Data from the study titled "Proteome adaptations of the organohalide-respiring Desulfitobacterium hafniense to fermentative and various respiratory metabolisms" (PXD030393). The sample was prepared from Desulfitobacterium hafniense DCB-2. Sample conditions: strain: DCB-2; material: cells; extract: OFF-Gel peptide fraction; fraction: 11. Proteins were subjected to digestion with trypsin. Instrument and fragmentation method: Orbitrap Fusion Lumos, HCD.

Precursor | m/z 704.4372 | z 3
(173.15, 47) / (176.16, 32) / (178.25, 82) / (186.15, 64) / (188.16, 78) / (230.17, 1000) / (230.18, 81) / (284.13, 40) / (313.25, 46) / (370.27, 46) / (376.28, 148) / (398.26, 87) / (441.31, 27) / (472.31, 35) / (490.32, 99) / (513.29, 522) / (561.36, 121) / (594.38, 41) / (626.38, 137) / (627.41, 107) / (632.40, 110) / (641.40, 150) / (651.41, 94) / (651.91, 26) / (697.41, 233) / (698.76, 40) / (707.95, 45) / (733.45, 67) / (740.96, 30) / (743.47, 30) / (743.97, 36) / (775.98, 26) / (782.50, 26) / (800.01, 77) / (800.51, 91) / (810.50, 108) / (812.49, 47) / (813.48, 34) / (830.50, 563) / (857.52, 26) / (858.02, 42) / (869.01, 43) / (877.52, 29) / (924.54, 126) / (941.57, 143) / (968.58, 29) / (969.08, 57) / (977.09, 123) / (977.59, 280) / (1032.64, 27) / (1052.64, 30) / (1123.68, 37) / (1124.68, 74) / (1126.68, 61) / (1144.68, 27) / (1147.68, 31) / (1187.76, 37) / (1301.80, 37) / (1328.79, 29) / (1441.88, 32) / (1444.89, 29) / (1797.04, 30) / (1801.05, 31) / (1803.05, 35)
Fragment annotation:
- tag ion, 230.17
- a2, 370.27
- y1, 376.28
- b2, 398.26
- y2-H2O, 472.31
- y2, 490.32
- b3, 513.29
- y3, 561.36
- y7 2+, 594.38
- b4, 626.38
- internal K[TMT6plex]PTA, 627.41
- y4, 632.40
- b8 2+, 641.40
- b5, 697.41
- p-NH3 3+, 698.76
- y9 2+, 707.95
- y5, 733.45
- y10 2+, 743.47
- y10 2+ M+1, 743.97
- b11 2+, 775.98
- a6, 782.50
- y11 2+, 800.01
- y11 2+ M+1, 800.51
- b6, 810.50
- y6-H2O, 812.49
- y6-NH3, 813.48
- y6, 830.50
- y12 2+, 857.52
- y12 2+ M+1, 858.02
- b7, 924.54
- y7, 1187.76
- y8, 1301.80
Plausible peptides:
  [TMT6plex]-PADLALNK[TMT6plex]PTAANK[TMT6plex]: confident
Modified residues: a TMT 6/10/11-plex tag on the N-terminus, a TMT 6/10/11-plex tag on K8 and a TMT 6/10/11-plex tag on K14
Molecular formula: C86[13C]12H166N21[15N]3O26
Error: +8.5 ppm
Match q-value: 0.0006
Taxon: Desulfitobacterium hafniense
Neutral mass: 2110.290 Da
Stretches of unproven order: P1-A2